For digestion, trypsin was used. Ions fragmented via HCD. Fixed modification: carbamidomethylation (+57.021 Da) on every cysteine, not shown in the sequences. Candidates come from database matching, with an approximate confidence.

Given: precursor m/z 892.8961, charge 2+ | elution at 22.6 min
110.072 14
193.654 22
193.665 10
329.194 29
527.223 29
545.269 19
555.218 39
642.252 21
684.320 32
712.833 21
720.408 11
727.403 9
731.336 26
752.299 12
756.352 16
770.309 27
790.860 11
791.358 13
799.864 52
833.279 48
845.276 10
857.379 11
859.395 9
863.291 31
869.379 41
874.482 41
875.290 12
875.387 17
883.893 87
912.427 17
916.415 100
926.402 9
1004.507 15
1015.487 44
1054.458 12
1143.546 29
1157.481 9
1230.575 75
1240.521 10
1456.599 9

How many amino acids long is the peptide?
The peptide has 18 residues.

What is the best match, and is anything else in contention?
ADSSGHSQVGQGQ[+0.9840]SEGPR
Conf.: confident, 99%

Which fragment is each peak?
329.194 y3, 545.269 y5, 731.336 y7, 859.395 y8, 916.415 y9, 1015.487 y10, 1143.546 y11, 1230.575 y12, 684.320 y13++, 712.833 y14++, 756.352 y15++, 799.864 y16++, 857.379 y17++, 555.218 b6, 642.252 b7, 770.309 b8, 869.379 b9, 926.402 b10, 1054.458 b11, 1240.521 b13, 1456.599 b15, 790.860 y16-H2O++, 791.358 y16-NH3++, 752.299 b8-H2O, 527.223 a6, 883.893 p-H2O++, 110.072 H immonium

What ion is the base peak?
m/z 916.415 = y9; the last 9 residues (GQGQSEGPR), charge 1+.

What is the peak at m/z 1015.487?
The signal at m/z 1015.487 corresponds to y10, namely the last 10 residues (VGQGQSEGPR), charge 1+.

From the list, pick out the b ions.
b6, b7, b8, b9, b10, b11, b13 and b15.